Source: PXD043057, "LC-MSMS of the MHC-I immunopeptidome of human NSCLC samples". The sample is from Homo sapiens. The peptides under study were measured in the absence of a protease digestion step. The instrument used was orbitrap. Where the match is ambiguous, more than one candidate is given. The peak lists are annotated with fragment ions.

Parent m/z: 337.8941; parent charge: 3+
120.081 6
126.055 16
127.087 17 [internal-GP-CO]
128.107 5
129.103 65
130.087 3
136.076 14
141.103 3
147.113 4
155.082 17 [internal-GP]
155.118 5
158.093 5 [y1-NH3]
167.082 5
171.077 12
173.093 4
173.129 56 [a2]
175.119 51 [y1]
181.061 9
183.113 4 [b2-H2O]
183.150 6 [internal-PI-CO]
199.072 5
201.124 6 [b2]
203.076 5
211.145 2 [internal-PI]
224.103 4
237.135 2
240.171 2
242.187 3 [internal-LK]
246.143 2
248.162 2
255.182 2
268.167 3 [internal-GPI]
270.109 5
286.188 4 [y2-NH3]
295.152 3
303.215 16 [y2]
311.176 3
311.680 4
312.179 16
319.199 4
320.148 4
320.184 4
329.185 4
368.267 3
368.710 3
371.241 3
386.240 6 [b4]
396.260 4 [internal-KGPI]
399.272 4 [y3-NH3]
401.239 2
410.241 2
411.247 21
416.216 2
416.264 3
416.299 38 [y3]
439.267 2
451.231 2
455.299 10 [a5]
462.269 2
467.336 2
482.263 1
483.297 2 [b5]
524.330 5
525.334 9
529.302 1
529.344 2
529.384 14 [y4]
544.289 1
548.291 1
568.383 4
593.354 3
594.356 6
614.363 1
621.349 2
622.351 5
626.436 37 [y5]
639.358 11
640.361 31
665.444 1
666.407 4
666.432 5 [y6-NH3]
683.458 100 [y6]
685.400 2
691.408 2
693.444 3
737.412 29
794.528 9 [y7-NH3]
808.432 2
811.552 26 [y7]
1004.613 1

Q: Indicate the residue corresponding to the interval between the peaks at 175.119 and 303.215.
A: The peaks are 128.096 apart, matching lysine (K) with residue mass 128.095.

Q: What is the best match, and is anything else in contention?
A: TVKGPILKR
ID confidence: almost certain

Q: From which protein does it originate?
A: Obscurin-like protein 1 (OBSL1, O75147), residues 425 to 433.

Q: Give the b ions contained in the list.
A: b2, b4 and b5.

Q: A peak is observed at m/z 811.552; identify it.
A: The ion observed at m/z 811.552 is y7. It represents the last 7 residues (KGPILKR), charge 1+.

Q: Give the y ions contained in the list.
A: y1, y2, y3, y4, y5, y6 and y7.